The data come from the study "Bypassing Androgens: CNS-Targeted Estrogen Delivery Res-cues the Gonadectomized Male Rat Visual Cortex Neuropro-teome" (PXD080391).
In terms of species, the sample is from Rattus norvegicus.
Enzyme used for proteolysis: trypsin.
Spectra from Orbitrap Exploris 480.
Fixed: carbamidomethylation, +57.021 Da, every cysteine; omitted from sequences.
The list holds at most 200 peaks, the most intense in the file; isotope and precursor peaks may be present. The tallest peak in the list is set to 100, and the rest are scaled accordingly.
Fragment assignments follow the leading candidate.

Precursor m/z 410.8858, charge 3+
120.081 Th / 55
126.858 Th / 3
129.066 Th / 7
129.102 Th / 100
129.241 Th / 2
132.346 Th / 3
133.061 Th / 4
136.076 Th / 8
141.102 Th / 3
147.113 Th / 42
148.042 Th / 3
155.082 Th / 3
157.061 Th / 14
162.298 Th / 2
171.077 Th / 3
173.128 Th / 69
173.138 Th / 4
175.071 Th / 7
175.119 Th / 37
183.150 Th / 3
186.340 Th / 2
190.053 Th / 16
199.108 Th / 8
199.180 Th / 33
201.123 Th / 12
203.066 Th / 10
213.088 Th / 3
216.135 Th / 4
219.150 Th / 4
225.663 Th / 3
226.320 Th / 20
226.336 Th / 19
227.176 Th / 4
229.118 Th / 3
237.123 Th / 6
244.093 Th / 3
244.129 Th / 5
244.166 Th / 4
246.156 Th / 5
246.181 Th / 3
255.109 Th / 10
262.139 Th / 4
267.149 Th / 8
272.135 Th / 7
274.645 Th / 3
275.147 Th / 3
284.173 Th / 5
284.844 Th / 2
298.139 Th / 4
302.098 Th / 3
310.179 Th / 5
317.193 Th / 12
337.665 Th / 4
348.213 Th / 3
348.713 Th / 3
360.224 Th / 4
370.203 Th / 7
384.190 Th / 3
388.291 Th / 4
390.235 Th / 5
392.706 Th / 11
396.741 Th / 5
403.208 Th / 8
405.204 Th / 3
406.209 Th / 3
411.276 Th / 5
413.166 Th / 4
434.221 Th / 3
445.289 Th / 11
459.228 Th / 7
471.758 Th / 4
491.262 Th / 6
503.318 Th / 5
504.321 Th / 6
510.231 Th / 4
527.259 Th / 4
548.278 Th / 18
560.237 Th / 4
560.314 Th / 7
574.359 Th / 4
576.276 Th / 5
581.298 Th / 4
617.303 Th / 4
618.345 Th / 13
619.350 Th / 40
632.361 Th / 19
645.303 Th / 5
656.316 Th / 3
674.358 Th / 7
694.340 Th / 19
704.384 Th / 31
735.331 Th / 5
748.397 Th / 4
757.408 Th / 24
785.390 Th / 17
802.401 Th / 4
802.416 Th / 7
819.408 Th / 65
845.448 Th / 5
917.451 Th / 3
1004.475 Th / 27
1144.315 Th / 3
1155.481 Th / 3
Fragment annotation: y(1) +R = 175.12; y(2) +A = 246.16; y(3) +A = 317.19; y(4) +K = 445.29; y(5) +D = 560.31; y(6) +N = 674.36; y(7) +Q = 802.42; y(8) +D = 917.45; y(8)^2 = 459.23; y(9) +S = 1004.48; b(2) +LI = 227.18; y(7)-NH3 = 785.39; y(7)-H2O^2 = 392.71; a(2) = 199.18
First choice: LISDQNDKAAR (confidence 0.99)
Mods: none; Chemical formula: C50H87N17O19; Error: -0.7 ppm; Explained intensity: 18%; Protein's organism: Rattus norvegicus; Neutral mass: 1229.636 Da; Order taken from the database: none